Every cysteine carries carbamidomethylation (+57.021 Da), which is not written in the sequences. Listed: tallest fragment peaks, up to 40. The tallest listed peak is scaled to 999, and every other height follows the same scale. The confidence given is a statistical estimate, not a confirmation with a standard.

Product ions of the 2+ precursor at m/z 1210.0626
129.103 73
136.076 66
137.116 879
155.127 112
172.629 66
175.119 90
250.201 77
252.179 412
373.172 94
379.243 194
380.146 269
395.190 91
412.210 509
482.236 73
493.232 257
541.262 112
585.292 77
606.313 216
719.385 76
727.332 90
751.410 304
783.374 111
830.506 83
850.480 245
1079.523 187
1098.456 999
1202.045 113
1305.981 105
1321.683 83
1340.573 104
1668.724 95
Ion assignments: 155.127 = y1; 252.179 = y2; 412.210 = y3; 541.262 = y4; 727.332 = y5; 1098.456 = y8; 1340.573 = y10; 1668.724 = y13; 250.201 = b2; 379.243 = b3; 751.410 = b7; 850.480 = b8; 1321.683 = b12; 137.116 = y1-H2O; 395.190 = y3-NH3; 373.172 = internal-SEGV; 482.236 = internal-K[+8.0142]ESE
Match: IK[+8.0142]ESEGVVNDELPNCWECPK[+8.0142], probability 99%
Chemical formula: C90[13C]12H159N23[15N]4O36S2
Calculated monoisotopic mass: 2418.1166 Da
Precursor error: -2.5 ppm
Intensity explained: 71%
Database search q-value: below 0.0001
Protein match: Lysine-specific demethylase 2B (KDM2B, Q8NHM5)
Neutral mass: 2418.111 Da
Order taken from the database: I1-K2, S4-V7, N9-D10, E11-L12, P13-C15

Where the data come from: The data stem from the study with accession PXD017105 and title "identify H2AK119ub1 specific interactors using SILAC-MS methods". Source organism: Homo sapiens. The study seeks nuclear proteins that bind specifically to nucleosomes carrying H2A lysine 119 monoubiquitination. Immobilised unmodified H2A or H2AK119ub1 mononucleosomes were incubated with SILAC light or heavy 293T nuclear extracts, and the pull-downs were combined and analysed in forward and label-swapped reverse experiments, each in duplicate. Conditions of this sample: strain: HEK293T; material: nuclear extract pull-down; extract: mononucleosome pull-down, in-gel digest; bait: H2AK119ub1 mononucleosome and unmodified H2A mononucleosome mixed. Peptides were produced with trypsin as the protease. Data were collected with HCD fragmentation on Q Exactive.